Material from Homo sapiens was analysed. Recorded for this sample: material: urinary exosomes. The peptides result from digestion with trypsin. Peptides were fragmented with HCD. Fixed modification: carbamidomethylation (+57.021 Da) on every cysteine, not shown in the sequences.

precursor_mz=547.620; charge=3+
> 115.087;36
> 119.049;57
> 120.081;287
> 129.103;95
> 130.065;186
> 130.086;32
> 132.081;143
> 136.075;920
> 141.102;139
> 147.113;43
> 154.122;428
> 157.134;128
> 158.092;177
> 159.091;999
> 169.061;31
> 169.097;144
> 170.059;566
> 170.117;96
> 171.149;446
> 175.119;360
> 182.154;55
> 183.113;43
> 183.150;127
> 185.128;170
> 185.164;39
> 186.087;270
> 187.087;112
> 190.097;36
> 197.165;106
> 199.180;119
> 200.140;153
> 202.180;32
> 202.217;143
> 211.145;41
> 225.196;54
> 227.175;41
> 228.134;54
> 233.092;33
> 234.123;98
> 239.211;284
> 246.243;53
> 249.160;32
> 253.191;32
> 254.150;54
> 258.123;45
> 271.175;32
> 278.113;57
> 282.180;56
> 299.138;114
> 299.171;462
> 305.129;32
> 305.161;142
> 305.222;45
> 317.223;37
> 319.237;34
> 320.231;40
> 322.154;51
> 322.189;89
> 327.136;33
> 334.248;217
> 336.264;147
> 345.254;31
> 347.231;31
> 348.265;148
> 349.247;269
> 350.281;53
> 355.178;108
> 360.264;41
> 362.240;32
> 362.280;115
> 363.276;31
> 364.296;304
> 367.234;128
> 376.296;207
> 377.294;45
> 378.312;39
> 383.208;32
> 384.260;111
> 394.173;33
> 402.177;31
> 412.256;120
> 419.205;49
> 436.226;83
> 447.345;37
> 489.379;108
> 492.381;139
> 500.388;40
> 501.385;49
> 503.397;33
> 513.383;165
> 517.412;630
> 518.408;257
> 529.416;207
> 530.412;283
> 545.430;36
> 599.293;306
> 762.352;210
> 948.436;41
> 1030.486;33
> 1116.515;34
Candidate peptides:
#1 IANLLPAWYYNFR: 90%
PTMs: none
Formula: C81H113N19O18
Matched intensity: 35%
Protein: Receptor-type tyrosine-protein phosphatase O (PTPRO, Q16827)
Protein's organism: Homo sapiens
Order not fixed by the main ion series: I1-A2, P6-A7
Interpreted peaks: y1 = 175.119; y2 = 322.189; y3 = 436.226; y4 = 599.293; y5 = 762.352; y6 = 948.436; y8 = 1116.515; b2 = 185.128; b3 = 299.171; b4 = 412.256; y1-NH3 = 158.092; y2-NH3 = 305.161; y3-NH3 = 419.205; a2 = 157.134; a3 = 271.175; a4 = 384.260; internal LPA = 282.180; internal PAW = 355.178; immonium F = 120.081; immonium Y = 136.075; immonium W = 159.091